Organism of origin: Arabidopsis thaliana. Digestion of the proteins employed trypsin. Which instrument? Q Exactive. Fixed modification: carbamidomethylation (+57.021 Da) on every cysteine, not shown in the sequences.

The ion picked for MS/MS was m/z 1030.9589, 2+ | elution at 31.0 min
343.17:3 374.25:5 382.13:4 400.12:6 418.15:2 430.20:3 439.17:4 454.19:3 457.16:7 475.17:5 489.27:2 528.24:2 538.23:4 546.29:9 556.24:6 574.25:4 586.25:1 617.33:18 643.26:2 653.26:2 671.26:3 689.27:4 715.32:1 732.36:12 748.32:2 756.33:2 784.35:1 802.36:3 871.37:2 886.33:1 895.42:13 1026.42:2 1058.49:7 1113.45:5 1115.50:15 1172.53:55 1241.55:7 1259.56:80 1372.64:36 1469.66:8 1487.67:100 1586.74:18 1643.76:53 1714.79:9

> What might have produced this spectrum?
1. DGSSAGVDLSGGYYDAGDNIK, near certain

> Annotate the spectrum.
374.25 (y3), 418.15 (b5), 475.17 (b6), 489.27 (y4), 546.29 (y5), 556.24 (b7-H2O), 574.25 (b7), 617.33 (y6), 671.26 (b8-H2O), 689.27 (b8), 732.36 (y7), 784.35 (b9-H2O), 802.36 (b9), 871.37 (b10-H2O), 895.42 (y8), 1058.49 (y9), 1115.50 (y10), 1172.53 (y11), 1241.55 (y12-H2O), 1259.56 (y12), 1372.64 (y13), 1469.66 (y14-H2O), 1487.67 (y14), 1586.74 (y15), 1643.76 (y16), 1714.79 (y17)